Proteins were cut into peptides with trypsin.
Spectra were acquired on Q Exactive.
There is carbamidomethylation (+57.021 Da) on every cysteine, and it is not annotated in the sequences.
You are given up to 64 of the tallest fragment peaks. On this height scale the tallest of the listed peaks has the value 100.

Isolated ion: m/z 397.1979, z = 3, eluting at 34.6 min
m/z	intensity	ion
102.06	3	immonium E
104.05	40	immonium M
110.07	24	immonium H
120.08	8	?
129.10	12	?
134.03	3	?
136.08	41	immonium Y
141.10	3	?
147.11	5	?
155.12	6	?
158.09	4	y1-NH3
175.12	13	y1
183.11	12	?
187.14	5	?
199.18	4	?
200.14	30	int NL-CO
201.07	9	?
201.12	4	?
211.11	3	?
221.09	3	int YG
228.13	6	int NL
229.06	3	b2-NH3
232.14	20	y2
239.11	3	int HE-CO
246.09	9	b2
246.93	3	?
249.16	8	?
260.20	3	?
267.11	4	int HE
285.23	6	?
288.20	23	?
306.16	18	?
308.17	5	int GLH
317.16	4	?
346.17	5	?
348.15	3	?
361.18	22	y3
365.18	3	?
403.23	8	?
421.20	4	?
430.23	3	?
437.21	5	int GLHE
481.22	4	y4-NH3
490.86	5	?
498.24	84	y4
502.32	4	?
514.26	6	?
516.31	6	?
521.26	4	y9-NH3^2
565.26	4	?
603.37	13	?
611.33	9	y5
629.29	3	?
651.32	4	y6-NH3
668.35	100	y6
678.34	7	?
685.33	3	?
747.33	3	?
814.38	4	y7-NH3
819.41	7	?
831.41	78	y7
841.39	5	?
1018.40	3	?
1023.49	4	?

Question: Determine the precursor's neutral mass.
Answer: (m/z − 1.00728) × 3 = 1188.572 Da.

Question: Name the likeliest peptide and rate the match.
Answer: MNLYGLHEGR
How sure: secure, 99%
Alternative assignments: none close

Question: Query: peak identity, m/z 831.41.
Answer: mz=831.41; ion=y7; description=the last 7 residues (YGLHEGR), charge 1+